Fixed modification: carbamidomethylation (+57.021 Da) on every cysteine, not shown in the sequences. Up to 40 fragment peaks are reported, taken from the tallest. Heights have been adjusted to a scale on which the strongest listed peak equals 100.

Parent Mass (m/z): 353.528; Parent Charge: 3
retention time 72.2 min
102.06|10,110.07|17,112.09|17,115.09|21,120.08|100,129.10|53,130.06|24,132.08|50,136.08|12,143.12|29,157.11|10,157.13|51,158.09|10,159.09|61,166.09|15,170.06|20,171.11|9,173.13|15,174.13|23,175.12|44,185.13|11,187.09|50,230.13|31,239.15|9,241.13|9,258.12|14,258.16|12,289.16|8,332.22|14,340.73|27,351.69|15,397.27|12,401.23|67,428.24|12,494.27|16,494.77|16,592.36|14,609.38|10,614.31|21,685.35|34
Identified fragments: y1 175.12 | y2 289.16 | y5^2 351.69 | y6^2 401.23 | y7^2 494.27 | b2 258.12 | y1-18 157.11 | y1-17 158.09 | y5-17 685.35 | a2 230.13 | imm. R-17 112.09 | imm. W 159.09 | y7^2 M+1 494.77
Sequences that fit:
1) AWVAWRNR: confident, 98%
Mods: none; Calculated monoisotopic mass: 1057.5570 Da; Explained intensity: 35%; Protein match: Lysozyme C (LYZ, P61626)

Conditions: Species sampled: Homo sapiens. The sample: method: Q Exactive, nanoUPLC C18, data-dependent MS/MS; material: archaeological dental calculus; extract: FASP tryptic peptides. Proteolytic enzyme: trypsin. Which fragmentation method? HCD.